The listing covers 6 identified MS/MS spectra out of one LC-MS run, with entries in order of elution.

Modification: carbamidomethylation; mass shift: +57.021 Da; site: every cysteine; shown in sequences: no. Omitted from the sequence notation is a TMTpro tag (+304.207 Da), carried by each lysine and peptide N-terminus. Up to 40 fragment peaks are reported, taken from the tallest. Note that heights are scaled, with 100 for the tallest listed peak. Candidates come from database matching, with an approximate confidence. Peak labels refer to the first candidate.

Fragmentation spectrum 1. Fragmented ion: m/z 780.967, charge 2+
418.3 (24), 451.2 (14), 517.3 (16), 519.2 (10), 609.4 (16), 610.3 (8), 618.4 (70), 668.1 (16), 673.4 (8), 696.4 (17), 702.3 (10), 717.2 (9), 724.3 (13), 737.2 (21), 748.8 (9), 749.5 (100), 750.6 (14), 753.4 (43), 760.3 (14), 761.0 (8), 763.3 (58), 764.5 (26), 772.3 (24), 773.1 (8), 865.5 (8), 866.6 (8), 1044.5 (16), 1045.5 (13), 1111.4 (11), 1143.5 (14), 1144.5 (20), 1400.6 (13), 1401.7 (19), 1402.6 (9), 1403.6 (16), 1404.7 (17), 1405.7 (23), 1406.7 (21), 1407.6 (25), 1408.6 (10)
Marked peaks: y1 at 451.2, y3 at 609.4, y4 at 696.4, y7 at 1044.5, y8 at 1143.5, b1 at 418.3, b2 at 517.3, b4 at 702.3, b5 at 865.5, y3 13C at 610.3, y7 13C at 1045.5
Matches: {"LVGQYSTGK": "strong, 85%"}
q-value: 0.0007
Specificity: one end was not made by the enzyme

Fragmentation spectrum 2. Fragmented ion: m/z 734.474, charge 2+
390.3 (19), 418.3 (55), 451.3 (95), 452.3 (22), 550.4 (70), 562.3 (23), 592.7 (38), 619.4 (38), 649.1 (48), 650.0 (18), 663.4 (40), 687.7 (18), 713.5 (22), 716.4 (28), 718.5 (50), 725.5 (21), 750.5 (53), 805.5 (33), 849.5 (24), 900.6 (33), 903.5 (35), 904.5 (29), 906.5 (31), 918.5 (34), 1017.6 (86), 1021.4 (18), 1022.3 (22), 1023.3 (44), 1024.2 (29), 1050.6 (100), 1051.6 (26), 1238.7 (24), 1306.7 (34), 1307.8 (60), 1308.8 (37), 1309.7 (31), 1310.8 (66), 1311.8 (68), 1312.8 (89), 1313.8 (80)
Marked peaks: y1 at 451.3, y2 at 550.4, y3 at 663.4, y4 at 750.5, y5 at 849.5, y6 at 906.5, y8 at 1050.6, b1 at 418.3, b3 at 562.3, b4 at 619.4, b5 at 718.5, b6 at 805.5, b7 at 918.5, b8 at 1017.6, b7-H2O at 900.6, a1 at 390.3, precursor-H2O++ at 725.5, y1 13C at 452.3, y8 13C at 1051.6
Matches: {"IGSGVSIVK": "very strong, 99%"}
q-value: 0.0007
Specificity: one end was not made by the enzyme

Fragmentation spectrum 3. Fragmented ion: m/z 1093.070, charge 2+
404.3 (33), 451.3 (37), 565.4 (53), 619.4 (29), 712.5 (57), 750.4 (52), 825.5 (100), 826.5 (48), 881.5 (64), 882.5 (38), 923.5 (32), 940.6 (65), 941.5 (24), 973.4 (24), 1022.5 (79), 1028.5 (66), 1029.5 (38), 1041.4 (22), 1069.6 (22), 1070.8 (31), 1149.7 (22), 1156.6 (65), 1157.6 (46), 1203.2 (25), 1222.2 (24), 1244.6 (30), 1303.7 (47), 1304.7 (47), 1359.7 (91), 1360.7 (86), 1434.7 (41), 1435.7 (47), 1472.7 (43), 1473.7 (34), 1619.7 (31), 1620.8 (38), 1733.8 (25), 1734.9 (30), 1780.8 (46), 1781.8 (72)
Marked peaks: y1 at 451.3, y2 at 565.4, y3 at 712.5, y4 at 825.5, y5 at 940.6, y6 at 1069.6, y7 at 1156.6, y8 at 1303.7, y9 at 1434.7, y12 at 1780.8, b1 at 404.3, b3 at 619.4, b4 at 750.4, b5 at 881.5, b6 at 1028.5, b8 at 1244.6, b9 at 1359.7, b10 at 1472.7, b11 at 1619.7, b12 at 1733.8, y4 13C at 826.5, b5 13C at 882.5, y5 13C at 941.5, b6 13C at 1029.5, y7 13C at 1157.6, y8 13C at 1304.7, b9 13C at 1360.7, b10 13C at 1473.7, b11 13C at 1620.8, b12 13C at 1734.9
Matches: {"VTNMMFSEDLFNK isolated at M+1": "very strong, 99%"}
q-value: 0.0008

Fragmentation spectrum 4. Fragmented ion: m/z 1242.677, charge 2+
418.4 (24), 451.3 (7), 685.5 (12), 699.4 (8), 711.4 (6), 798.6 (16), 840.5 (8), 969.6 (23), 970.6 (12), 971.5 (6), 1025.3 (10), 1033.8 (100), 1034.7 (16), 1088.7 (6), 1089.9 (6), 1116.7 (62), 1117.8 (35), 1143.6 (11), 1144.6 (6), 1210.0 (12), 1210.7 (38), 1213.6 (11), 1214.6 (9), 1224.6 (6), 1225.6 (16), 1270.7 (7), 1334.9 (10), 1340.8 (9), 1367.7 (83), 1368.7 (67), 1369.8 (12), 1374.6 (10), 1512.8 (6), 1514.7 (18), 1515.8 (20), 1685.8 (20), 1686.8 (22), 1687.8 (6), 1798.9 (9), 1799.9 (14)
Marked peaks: y1 at 451.3, y3 at 711.4, y4 at 840.5, y5 at 969.6, y6 at 1116.7, y7 at 1213.6, y8 at 1270.7, y9 at 1367.7, y10 at 1514.7, y12 at 1686.8, y13 at 1799.9, y16++ at 1033.8, b1 at 418.4, b4 at 685.5, b5 at 798.6, b7 at 970.6, b12 at 1515.8, a11 at 1340.8, b7 13C at 971.5, y9 13C at 1368.7, y12 13C at 1687.8
Matches: {"LPGLLGN(deam)FPGPFEEEMK": "strong, 90%"}

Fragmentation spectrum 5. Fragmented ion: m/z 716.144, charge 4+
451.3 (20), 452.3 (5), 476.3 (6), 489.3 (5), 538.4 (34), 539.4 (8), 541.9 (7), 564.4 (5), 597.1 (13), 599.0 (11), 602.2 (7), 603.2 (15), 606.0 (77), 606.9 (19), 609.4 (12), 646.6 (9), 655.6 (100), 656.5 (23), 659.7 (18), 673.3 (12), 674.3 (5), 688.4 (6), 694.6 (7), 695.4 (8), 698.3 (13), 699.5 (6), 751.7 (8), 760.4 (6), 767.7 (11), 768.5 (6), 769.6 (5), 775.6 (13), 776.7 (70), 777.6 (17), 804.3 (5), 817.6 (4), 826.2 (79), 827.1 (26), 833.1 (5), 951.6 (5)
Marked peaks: y1 at 451.3, y2 at 538.4, y3 at 609.4, y8++ at 606.0, y9++ at 655.6, y12++ at 833.1, b3 at 694.6, b5 at 951.6, b7++ at 599.0, b11++ at 826.2, b10-H2O++ or y11-H2O++ at 767.7, y11++ or b10++ at 776.7, y1 13C at 452.3, y2 13C at 539.4
Matches: {"ELFQEMNIELVPPYMIASK isolated at M+1": "very strong, 99%"}
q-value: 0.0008

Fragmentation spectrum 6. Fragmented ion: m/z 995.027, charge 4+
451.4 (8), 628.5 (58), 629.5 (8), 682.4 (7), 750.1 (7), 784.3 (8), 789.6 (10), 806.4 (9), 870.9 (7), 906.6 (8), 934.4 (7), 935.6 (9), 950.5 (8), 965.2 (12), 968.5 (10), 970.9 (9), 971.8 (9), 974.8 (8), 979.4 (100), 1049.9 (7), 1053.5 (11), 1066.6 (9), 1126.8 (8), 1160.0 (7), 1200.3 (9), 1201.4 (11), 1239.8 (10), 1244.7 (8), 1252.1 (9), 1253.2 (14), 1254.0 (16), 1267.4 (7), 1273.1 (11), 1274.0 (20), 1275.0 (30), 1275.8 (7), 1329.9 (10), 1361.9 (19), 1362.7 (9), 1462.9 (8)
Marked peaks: y6 at 682.4, y12++ at 628.5, y22+++ at 789.6, y30+++ at 1201.4, b7 at 1066.6, b8++ at 750.1, b9++ at 806.4, b10++ at 870.9, b11++ at 935.6, b17++ at 1254.0, b19++ at 1361.9, y9-NH3 at 979.4, b17-H2O++ at 1244.7
Matches: {"AFAMIIDKLEEDISSSM(ox)TN(deam)STAASRPPVTLR": "strong, 85%"}
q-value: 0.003

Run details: The sample was prepared from Homo sapiens. The sample: material: retina (macular punch inferior to fovea); mixed in multiplex: post-mortem interval 12 h and 18 h, 7 donors; fraction: high pH fraction 32% acetonitrile. Digest: trypsin. Peptides were fragmented with CID and the spectra were recorded on Orbitrap Eclipse. Fragments were measured at unit resolution, so match them within 0.5 m/z.